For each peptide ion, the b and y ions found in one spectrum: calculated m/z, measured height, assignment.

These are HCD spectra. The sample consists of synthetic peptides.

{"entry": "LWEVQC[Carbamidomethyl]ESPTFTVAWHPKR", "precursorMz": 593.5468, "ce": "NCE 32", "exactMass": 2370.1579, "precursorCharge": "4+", "peaks": {"175.119": [269, "y1"], "269.166": [48, "y4++"], "300.171": [528, "b2"], "303.214": [17, "y2"], "362.206": [50, "y5++"], "397.725": [137, "y6++"], "400.267": [639, "y3"], "429.213": [592, "b3"], "447.247": [568, "y11+++"], "447.259": [568, "y7++"], "476.258": [12, "y12+++"], "497.783": [222, "y8++"], "519.272": [13, "y13+++"], "528.282": [275, "b4"], "537.326": [416, "y4"], "571.317": [429, "y9++"], "621.841": [334, "y10++"], "648.325": [51, "y16+++"], "656.340": [199, "b5"], "670.367": [1000, "y11++"], "713.883": [410, "y12++"], "723.405": [369, "y5"], "778.404": [72, "y13++"], "794.442": [519, "y6"], "816.371": [108, "b6"], "858.420": [93, "y14++"], "893.510": [201, "y7"], "945.413": [55, "b7"], "994.558": [227, "y8"], "1141.626": [139, "y9"], "1242.674": [46, "y10"], "1339.727": [14, "y11"]}}

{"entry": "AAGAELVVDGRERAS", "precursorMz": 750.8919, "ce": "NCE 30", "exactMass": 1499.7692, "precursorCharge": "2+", "peaks": {"143.081": [41, "b2"], "200.103": [118, "b3"], "271.140": [99, "b4"], "333.188": [146, "y3"], "395.694": [42, "y7++"], "400.183": [218, "b5"], "445.228": [37, "y8++"], "462.231": [69, "y4"], "494.762": [42, "y9++"], "513.267": [291, "b6"], "551.304": [277, "y10++"], "612.335": [306, "b7"], "615.826": [65, "y11++"], "651.344": [31, "y12++"], "662.852": [363, "b13++"], "675.353": [1000, "y6"], "679.855": [142, "y13++"], "698.371": [161, "b14++"], "711.404": [100, "b8"], "715.373": [49, "y14++"], "790.380": [79, "y7"], "826.430": [243, "b9"], "889.449": [56, "y8"], "988.517": [42, "y9"], "1039.553": [32, "b11"], "1168.596": [70, "b12"]}}

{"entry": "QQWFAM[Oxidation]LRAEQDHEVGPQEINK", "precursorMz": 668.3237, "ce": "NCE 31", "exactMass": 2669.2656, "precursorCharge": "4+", "peaks": {"147.113": [307, "y1"], "257.124": [177, "b2"], "261.156": [358, "y2"], "364.701": [61, "y6++"], "374.240": [133, "y3"], "503.282": [89, "y4"], "575.796": [155, "y10++"], "590.272": [429, "b4"], "633.310": [89, "y11++"], "648.300": [344, "b16+++"], "670.662": [127, "y17+++"], "694.341": [868, "y18+++"], "728.394": [255, "y6"], "743.364": [1000, "y19+++"], "766.352": [235, "b19+++"], "785.415": [581, "y7"], "805.390": [771, "y20+++"], "884.484": [459, "y8"], "1013.526": [180, "y9"]}}

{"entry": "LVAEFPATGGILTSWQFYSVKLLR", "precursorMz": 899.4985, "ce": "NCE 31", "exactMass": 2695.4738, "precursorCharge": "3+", "peaks": {"175.119": [81, "y1"], "213.160": [454, "b2"], "284.197": [243, "b3"], "288.203": [50, "y2"], "401.287": [68, "y3"], "413.239": [237, "b4"], "529.382": [82, "y4"], "560.308": [75, "b5"], "628.450": [42, "y5"], "670.380": [32, "y10++"], "713.896": [31, "y11++"], "715.482": [103, "y6"], "764.420": [44, "y12++"], "820.962": [65, "y13++"], "877.504": [15, "y14++"], "878.546": [107, "y7"], "886.467": [12, "b9"], "906.014": [43, "y15++"], "934.525": [109, "y16++"], "985.049": [172, "y17++"], "1020.568": [62, "y18++"], "1025.614": [131, "y8"], "1056.572": [14, "b11"], "1069.094": [1000, "y19++"], "1142.628": [194, "y20++"], "1153.673": [133, "y9"], "1207.149": [30, "y21++"], "1242.668": [104, "y22++"], "1339.752": [113, "y10"], "1426.784": [151, "y11"], "1527.832": [172, "y12"], "1640.916": [122, "y13"], "1754.000": [16, "y14"], "1868.043": [25, "y16"]}}

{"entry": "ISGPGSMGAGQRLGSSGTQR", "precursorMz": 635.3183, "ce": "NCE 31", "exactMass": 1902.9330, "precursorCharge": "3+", "peaks": {"175.119": [66, "y1"], "201.123": [100, "b2"], "303.178": [22, "y2"], "481.262": [17, "y9++"], "545.292": [22, "y10++"], "550.269": [42, "b12++"], "573.802": [149, "y11++"], "609.321": [102, "y12++"], "637.832": [867, "y13++"], "692.332": [38, "y7"], "703.352": [531, "y14++"], "746.868": [339, "y15++"], "775.379": [588, "y16++"], "805.416": [31, "y8"], "823.905": [354, "y17++"], "852.416": [666, "y18++"], "895.932": [1000, "y19++"]}}

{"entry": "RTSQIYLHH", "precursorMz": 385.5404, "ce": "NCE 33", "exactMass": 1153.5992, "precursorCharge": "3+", "peaks": {"136.078": [595, "imm Y"], "156.077": [728, "y1"], "203.614": [8, "y3++"], "237.127": [30, "b4++"], "258.156": [84, "b2"], "285.145": [26, "y4++"], "293.136": [223, "y2"], "345.188": [337, "b3"], "406.220": [161, "y3"], "473.247": [1000, "b4"], "569.283": [234, "y4"], "586.331": [144, "b5"], "682.367": [25, "y5"], "749.394": [18, "b6"], "862.478": [6, "b7"]}}

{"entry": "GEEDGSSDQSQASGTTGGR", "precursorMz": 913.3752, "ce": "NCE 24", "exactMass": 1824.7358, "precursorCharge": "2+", "peaks": {"289.162": [397, "y3"], "390.210": [471, "y4"], "431.141": [214, "b4"], "548.279": [642, "y6"], "575.194": [233, "b6"], "635.311": [1000, "y7"], "706.348": [746, "y8"], "820.343": [255, "y17++"], "834.406": [312, "y9"], "921.438": [827, "y10"], "992.344": [201, "b10"], "1049.497": [348, "y11"], "1164.524": [225, "y12"], "1251.556": [456, "y13"], "1395.609": [379, "y15"]}}

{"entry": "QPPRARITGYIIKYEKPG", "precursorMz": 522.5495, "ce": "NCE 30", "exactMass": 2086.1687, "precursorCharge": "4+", "peaks": {"173.092": [584, "y2"], "297.150": [52, "y5++"], "301.187": [186, "y3"], "361.198": [202, "y6++"], "417.740": [55, "y7++"], "430.230": [114, "y4"], "570.817": [546, "b10++"], "593.293": [564, "y5"], "596.337": [71, "b15+++"], "627.359": [1000, "b11++"], "639.035": [443, "b16+++"], "683.901": [746, "b12++"], "721.388": [427, "y6"], "747.949": [167, "b13++"], "894.002": [80, "b15++"]}}

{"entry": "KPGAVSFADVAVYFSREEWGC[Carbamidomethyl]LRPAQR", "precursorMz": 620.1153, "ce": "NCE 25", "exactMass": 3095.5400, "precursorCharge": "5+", "peaks": {"175.119": [15, "y1"], "226.155": [5, "b2"], "344.195": [5, "b7++"], "354.214": [15, "b4"], "379.713": [20, "b8++"], "437.227": [96, "b9++"], "453.282": [36, "b5"], "479.256": [13, "y8++"], "486.761": [83, "b10++"], "519.928": [13, "y12+++"], "522.280": [76, "b11++"], "540.314": [58, "b6"], "548.939": [39, "y13+++"], "571.814": [14, "b12++"], "572.296": [44, "y9++"], "597.962": [224, "y14+++"], "636.817": [9, "y10++"], "652.316": [795, "y15+++"], "685.339": [714, "y16+++"], "687.382": [139, "b7"], "709.018": [1000, "y17+++"], "742.041": [160, "y18+++"], "758.420": [62, "b8"], "780.383": [232, "y19+++"], "804.062": [77, "y20+++"], "873.446": [297, "b9"], "972.515": [60, "b10"], "1043.552": [67, "b11"], "1142.620": [11, "b12"]}}

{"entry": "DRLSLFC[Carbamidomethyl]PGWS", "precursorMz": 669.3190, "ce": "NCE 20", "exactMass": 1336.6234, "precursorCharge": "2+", "peaks": {"106.050": [6, "y1"], "272.135": [24, "b2"], "292.129": [117, "y2"], "349.151": [10, "y3"], "385.219": [22, "b3"], "446.203": [792, "y4"], "446.721": [46, "b7++"], "472.251": [37, "b4"], "495.247": [23, "b8++"], "523.758": [108, "b9++"], "585.336": [97, "b5"], "606.234": [239, "y5"], "616.798": [755, "b10++"], "732.404": [348, "b6"], "753.302": [31, "y6"], "866.387": [12, "y7"], "892.435": [1000, "b7"], "953.419": [6, "y8"], "1046.509": [422, "b9"], "1066.503": [12, "y9"], "1232.588": [10, "b10"]}}